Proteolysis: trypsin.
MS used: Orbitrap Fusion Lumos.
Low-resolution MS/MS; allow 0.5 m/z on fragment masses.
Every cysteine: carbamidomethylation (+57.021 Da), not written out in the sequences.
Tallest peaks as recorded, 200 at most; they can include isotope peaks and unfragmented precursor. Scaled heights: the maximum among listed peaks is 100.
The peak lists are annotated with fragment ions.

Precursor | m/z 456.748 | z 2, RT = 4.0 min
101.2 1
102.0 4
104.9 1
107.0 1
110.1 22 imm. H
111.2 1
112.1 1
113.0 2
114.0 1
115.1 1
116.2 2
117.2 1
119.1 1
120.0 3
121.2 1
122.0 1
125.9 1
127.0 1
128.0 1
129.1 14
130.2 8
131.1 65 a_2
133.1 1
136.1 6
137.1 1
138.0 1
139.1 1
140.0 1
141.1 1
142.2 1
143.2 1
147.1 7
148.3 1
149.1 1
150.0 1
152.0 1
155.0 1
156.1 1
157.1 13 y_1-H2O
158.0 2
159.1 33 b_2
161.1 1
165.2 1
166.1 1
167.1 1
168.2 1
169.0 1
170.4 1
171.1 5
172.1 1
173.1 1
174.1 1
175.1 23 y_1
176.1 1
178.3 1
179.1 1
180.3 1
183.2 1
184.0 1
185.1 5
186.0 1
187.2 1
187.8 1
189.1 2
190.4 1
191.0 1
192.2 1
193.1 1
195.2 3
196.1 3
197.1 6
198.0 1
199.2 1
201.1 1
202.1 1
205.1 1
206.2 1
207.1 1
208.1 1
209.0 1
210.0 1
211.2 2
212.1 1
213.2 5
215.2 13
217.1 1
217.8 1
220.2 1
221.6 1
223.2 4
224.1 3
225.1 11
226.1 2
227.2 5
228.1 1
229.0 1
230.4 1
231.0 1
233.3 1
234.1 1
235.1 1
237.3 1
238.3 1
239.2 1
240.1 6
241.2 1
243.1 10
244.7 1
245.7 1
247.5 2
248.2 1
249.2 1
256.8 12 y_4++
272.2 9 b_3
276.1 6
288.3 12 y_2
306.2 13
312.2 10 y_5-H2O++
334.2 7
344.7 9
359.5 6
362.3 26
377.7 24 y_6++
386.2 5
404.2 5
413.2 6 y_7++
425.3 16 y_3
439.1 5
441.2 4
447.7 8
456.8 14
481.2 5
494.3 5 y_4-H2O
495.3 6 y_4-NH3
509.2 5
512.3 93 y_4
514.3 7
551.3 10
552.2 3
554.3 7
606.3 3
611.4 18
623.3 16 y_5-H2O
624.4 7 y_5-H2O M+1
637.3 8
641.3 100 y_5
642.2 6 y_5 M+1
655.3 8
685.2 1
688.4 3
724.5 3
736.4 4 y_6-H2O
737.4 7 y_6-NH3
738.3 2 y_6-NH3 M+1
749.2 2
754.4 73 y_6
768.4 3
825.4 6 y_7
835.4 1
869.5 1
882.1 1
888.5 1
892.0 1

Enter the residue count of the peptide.
Number of residues: 8.

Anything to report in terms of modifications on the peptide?
No modification to report.

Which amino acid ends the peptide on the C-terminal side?
R, that is, arginine.

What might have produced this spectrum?
SALESHIR (0.99)

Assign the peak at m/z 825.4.
The ion y_7 gives the peak at m/z 825.4; it corresponds to the last 7 residues (ALESHIR), charge 1+.

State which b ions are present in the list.
b2 and b3.

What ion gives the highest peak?
m/z 641.3 is due to y_5, that is, the last 5 residues (ESHIR), charge 1+.

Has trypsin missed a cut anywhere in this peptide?
Missed cleavages: none.